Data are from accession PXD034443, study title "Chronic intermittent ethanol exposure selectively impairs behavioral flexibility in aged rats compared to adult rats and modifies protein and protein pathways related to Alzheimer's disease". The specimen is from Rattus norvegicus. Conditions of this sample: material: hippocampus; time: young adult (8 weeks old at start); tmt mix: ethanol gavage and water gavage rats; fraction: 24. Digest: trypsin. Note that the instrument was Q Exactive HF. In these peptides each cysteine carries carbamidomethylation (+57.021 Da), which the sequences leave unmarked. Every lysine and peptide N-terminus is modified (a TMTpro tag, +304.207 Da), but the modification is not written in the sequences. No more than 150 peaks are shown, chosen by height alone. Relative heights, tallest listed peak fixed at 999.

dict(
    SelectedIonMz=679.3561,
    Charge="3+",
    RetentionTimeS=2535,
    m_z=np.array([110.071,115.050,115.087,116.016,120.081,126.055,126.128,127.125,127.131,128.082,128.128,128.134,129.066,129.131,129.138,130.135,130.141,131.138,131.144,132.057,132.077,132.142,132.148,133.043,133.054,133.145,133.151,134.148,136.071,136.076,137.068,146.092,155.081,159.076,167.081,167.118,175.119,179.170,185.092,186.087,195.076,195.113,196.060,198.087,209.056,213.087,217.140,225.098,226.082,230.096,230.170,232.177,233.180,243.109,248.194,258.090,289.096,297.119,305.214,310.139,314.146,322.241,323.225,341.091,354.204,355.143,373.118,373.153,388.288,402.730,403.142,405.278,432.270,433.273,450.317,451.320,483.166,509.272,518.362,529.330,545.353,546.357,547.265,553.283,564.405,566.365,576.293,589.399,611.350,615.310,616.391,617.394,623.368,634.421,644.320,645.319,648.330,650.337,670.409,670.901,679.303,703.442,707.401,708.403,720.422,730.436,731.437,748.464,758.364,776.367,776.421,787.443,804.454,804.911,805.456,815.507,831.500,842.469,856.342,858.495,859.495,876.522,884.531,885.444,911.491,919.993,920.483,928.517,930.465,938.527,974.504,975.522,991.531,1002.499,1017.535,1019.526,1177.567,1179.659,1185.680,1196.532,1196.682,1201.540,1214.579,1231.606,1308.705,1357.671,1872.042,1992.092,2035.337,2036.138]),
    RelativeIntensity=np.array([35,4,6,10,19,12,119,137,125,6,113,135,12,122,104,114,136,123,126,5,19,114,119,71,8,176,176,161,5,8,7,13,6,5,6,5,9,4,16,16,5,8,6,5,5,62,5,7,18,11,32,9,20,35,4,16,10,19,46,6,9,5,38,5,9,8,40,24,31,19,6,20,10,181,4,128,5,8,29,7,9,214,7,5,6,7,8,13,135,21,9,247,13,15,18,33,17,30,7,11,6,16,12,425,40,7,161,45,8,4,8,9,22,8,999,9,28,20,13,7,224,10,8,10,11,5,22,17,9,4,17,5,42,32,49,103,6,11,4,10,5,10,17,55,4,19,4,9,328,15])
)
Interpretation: QIANQCPDPPCK
Est. probability: 0.99
Theoretical neutral mass: 2035.0476 Da
Error: -0.6 ppm
Intensity explained: 80%
Backbone bonds with an ion: 11 of 11
Source protein: Catenin alpha 3 (Ctnna3, A0A0G2JX81)
Precursor neutral mass: 2035.046 Da
Fragment annotation: 451.320 y1, 611.350 y2, 708.403 y3, 805.456 y4, 920.483 y5, 1017.535 y6, 509.272 y6++, 1177.567 y7, 433.273 b1, 546.357 b2, 617.394 b3, 731.437 b4, 859.495 b5, 1019.526 b6, 1231.606 b8, 787.443 y4-H2O, 529.330 b2-NH3, 842.469 b5-NH3, 1002.499 b6-NH3, 1214.579 b8-NH3, 405.278 a1, 518.362 a2, 589.399 a3, 703.442 a4, 831.500 a5, 991.531 a6, 167.118 int PP-CO, 185.092 int PD-CO, 186.087 int AN, 195.113 int PP, 213.087 int PD, 230.096 int CP-CO, 243.109 int NQ, 258.090 int CP, 289.096 int QC, 310.139 int PDP, 314.146 int ANQ, 355.143 int PPC, 373.118 int CPD, 403.142 int NQC, 133.043 imm(C(cam)), 305.214 intact tag, 126.128 reporter ion, 127.125 reporter ion, 127.131 reporter ion, 128.128 reporter ion, 128.134 reporter ion, 129.131 reporter ion, 129.138 reporter ion, 130.135 reporter ion, 130.141 reporter ion, 131.138 reporter ion, 131.144 reporter ion, 132.142 reporter ion, 132.148 reporter ion, 133.145 reporter ion, 133.151 reporter ion, 134.148 reporter ion